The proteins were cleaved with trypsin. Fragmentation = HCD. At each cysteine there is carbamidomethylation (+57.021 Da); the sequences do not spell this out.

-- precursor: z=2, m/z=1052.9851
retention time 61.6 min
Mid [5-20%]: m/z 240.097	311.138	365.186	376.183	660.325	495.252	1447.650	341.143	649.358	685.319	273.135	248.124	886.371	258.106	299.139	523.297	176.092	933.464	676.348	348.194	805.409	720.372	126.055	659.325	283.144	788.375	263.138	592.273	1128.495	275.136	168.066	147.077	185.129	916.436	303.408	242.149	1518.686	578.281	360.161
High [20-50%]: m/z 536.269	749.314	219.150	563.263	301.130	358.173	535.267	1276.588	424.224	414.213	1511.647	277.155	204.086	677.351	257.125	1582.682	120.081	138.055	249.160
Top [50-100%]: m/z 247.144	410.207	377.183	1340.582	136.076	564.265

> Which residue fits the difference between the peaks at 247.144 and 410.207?
It works out to 163.063, which fits tyrosine (Y) (residue mass 163.063).

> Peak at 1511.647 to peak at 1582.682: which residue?
The gap amounts to 71.035; the matching residue is alanine (A) at residue mass 71.037.

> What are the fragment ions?
147.08 [y1 +Q], 275.14 [y2 +Q], 749.31 [y6], 886.37 [y7 +H], 1128.50 [y9 +IE], 1340.58 [y11 +PD], 1511.65 [y13 +GN], 1582.68 [y14 +A], 247.14 [b2 +VF], 410.21 [b3 +Y], 523.30 [b4 +L], 257.13 [y2-H2O], 258.11 [y2-NH3], 358.17 [y3-CH4SO], 685.32 [y6-CH4SO], 1276.59 [y11-CH4SO], 1447.65 [y13-CH4SO], 1518.69 [y14-CH4SO], 219.15 [a2], 242.15 [int. LAG], 348.19 [int. YLA], 424.22 [int. FYL], 592.27 [int. PDIEH], 120.08 [imm(F)], 136.08 [imm(Y)]

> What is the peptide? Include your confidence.
VFYLAGNPDIEHPETM(+15.99)QQ
Conf.: fairly confident

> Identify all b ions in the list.
b2, b3 and b4.

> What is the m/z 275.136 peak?
At m/z 275.136 the ion is y2, which denotes the last 2 residues (QQ), charge 1+.

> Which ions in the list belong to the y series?
y1, y2, y6, y7, y9, y11, y13 and y14.

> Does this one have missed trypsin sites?
None.